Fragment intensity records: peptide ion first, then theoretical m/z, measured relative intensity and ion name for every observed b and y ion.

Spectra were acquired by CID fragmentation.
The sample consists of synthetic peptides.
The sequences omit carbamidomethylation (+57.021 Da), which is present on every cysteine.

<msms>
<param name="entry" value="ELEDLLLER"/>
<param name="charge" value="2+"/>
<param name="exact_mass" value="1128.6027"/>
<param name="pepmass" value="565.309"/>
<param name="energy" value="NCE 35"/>
<MZ>175.119 243.134 304.162 372.177 417.246 444.245 487.203 500.787 530.330 600.288 643.414 713.372 758.441 826.456 887.483 955.498</MZ>
<abundance>70 70 519 20 999 130 40 40 799 60 130 70 220 70 200 30</abundance>
<ion>"y(1)" "b(2)" "y(2)" "b(3)" "y(3)" "y(7)++" "b(4)" "y(8)++" "y(4)" "b(5)" "y(5)" "b(6)" "y(6)" "b(7)" "y(7)" "b(8)"</ion>
</msms>

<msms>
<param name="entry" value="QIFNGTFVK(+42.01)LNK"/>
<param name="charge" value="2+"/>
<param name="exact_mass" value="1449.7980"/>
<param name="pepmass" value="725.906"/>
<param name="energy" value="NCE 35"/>
<MZ>242.150 261.156 374.240 389.218 395.745 474.779 503.261 531.801 539.290 544.345 560.283 595.832 605.335 643.414 652.854 661.330 661.877 790.482 808.399 891.530 907.467 948.551 1062.594 1077.573 1190.657 1209.663 1304.700 1322.747</MZ>
<abundance>170 190 350 130 30 60 110 120 60 999 210 140 340 539 90 320 130 669 60 480 120 659 529 160 170 899 230 270</abundance>
<ion>"b(2)" "y(2)" "y(3)" "b(3)" "y(6)++" "y(8)++" "b(4)" "y(9)++" "b(9)++" "y(4)" "b(5)" "b(10)++" "y(10)++" "y(5)" "b(11)++" "b(6)" "y(11)++" "y(6)" "b(7)" "y(7)" "b(8)" "y(8)" "y(9)" "b(9)" "b(10)" "y(10)" "b(11)" "y(11)"</ion>
</msms>

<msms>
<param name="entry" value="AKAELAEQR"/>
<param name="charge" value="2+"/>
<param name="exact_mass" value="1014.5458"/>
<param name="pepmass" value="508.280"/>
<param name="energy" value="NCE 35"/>
<MZ>175.119 200.139 271.176 303.178 357.195 373.196 400.219 408.714 421.224 432.220 472.762 503.257 584.340 616.341 713.383 745.384 816.421 841.441</MZ>
<abundance>155 172 34 258 86 52 379 52 69 413 190 586 534 379 190 241 999 121</abundance>
<ion>"y(1)" "b(2)" "b(3)" "y(2)" "b(7)++" "y(6)++" "b(4)" "y(7)++" "b(8)++" "y(3)" "y(8)++" "y(4)" "b(6)" "y(5)" "b(7)" "y(6)" "y(7)" "b(8)"</ion>
</msms>

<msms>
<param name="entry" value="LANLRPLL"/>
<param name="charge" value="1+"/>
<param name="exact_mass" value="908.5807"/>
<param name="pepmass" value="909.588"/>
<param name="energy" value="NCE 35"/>
<MZ>299.171 342.239 412.255 498.340 568.357 611.424 665.409 725.467 778.493 796.504</MZ>
<abundance>130 70 100 40 999 90 20 50 230 879</abundance>
<ion>"b(3)" "y(3)" "b(4)" "y(4)" "b(5)" "y(5)" "b(6)" "y(6)" "b(7)" "y(7)"</ion>
</msms>

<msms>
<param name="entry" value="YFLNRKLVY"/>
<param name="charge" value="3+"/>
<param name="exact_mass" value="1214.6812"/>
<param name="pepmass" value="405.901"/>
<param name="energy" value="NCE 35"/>
<MZ>182.081 281.150 311.139 396.740 453.282 468.277 517.811 526.816</MZ>
<abundance>60 20 130 110 999 20 100 999</abundance>
<ion>"y(1)" "y(2)" "b(2)" "y(6)++" "y(7)++" "b(7)++" "b(8)++" "y(8)++"</ion>
</msms>

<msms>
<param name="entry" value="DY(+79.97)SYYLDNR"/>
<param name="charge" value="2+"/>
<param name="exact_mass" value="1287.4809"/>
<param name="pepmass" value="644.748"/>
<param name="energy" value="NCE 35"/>
<MZ>289.162 340.672 359.064 404.189 446.096 465.719 517.273 587.234 609.159 680.336 772.223 843.400 885.307 930.432 1000.334 1114.376</MZ>
<abundance>320 80 480 639 310 20 999 150 260 949 360 340 300 639 210 60</abundance>
<ion>"y(2)" "y(5)++" "b(2)" "y(3)" "b(3)" "y(7)++" "y(4)" "y(8)++" "b(4)" "y(5)" "b(5)" "y(6)" "b(6)" "y(7)" "b(7)" "b(8)"</ion>
</msms>

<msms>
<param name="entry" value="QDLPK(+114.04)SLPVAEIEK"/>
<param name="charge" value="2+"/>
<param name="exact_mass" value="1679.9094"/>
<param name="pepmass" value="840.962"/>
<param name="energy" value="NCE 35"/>
<MZ>276.155 357.177 389.239 454.230 518.282 589.319 662.877 696.367 719.419 767.909 776.933 783.400 785.440 896.484 898.524 985.556 1227.694 1324.747</MZ>
<abundance>10 30 40 20 30 60 999 10 280 20 20 30 370 40 90 220 20 80</abundance>
<ion>"y(2)" "b(3)" "y(3)" "b(4)" "y(4)" "y(5)" "y(11)++" "b(5)" "y(12)++" "b(13)++" "y(13)++" "b(6)" "y(7)" "b(7)" "y(8)" "y(9)" "y(10)" "y(11)"</ion>
</msms>

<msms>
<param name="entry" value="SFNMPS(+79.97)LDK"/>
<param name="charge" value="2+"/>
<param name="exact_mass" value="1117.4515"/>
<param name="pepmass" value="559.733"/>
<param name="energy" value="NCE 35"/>
<MZ>235.108 262.140 349.151 375.224 385.661 442.683 480.191 516.217 542.222 577.244 639.275 744.242 770.315 857.326 884.358 972.353</MZ>
<abundance>260 50 380 50 80 140 440 110 719 20 999 40 250 50 799 70</abundance>
<ion>"b(2)" "y(2)" "b(3)" "y(3)" "y(6)++" "y(7)++" "b(4)" "y(8)++" "y(4)" "b(5)" "y(5)" "b(6)" "y(6)" "b(7)" "y(7)" "b(8)"</ion>
</msms>